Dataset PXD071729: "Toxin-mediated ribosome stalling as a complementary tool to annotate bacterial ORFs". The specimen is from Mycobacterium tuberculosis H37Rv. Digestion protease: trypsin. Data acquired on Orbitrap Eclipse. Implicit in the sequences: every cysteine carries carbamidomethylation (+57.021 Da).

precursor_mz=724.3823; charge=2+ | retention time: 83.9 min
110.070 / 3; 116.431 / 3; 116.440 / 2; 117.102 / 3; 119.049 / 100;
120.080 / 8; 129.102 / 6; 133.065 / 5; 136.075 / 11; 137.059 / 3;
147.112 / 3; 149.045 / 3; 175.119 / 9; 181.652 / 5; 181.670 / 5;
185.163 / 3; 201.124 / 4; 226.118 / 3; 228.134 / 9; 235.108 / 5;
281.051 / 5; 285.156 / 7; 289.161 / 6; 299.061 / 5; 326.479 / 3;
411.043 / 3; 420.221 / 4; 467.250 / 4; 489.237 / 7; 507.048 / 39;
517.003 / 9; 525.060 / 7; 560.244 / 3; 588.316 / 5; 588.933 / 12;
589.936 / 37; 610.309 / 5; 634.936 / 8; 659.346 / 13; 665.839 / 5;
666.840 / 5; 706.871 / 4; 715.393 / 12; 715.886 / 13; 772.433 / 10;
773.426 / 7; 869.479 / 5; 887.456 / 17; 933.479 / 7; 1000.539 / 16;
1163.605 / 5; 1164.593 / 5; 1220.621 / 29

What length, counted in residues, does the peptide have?
Its length is 14 residues.

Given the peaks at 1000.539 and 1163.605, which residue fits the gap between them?
Taking the difference yields 163.066, in agreement with tyrosine (Y), residue mass 163.063.

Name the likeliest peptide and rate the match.
1) VQGYLDLAVAEGGR (near certain)

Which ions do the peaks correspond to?
1220.621 (y12); 887.456 (y9); 1000.539 (y10); 659.346 (y7); 136.075 (Y immonium); 772.433 (y8); 175.119 (y1); 228.134 (b2); 489.237 (y5); 285.156 (b3); 289.161 (y3); 1163.605 (y11); 588.316 (y6); 665.839 (y13-18(2+))

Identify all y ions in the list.
y1, y3, y5, y6, y7, y8, y9, y10, y11 and y12.